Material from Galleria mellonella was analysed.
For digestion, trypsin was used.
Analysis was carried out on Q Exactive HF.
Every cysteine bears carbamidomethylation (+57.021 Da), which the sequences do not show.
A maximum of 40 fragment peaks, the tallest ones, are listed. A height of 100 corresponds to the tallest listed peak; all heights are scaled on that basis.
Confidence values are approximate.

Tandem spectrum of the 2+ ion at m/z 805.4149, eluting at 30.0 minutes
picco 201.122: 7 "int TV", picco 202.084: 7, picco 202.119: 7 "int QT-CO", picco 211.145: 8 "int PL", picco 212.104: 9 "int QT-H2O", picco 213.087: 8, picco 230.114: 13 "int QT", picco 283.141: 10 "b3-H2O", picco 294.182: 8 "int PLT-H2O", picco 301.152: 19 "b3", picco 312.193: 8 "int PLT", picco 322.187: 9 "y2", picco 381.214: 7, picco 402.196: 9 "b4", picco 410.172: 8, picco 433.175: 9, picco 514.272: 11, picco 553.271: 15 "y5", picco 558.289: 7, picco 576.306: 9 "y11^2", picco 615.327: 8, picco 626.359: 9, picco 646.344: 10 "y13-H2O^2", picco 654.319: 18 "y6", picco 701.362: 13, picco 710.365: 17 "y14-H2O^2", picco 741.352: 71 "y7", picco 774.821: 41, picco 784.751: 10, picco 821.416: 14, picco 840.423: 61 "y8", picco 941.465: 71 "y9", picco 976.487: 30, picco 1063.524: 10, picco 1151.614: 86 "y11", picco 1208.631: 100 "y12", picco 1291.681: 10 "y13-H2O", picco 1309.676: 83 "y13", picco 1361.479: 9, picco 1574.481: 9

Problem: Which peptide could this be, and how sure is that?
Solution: TAQTGPLTVSTSGSFR
Probability correct: 95%

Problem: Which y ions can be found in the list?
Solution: y2, y5, y6, y7, y8, y9, y11, y12 and y13.

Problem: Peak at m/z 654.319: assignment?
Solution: The identity of the m/z 654.319 peak is y6: the last 6 residues (TSGSFR), charge 1+.

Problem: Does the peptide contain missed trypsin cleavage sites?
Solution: The peptide contains none.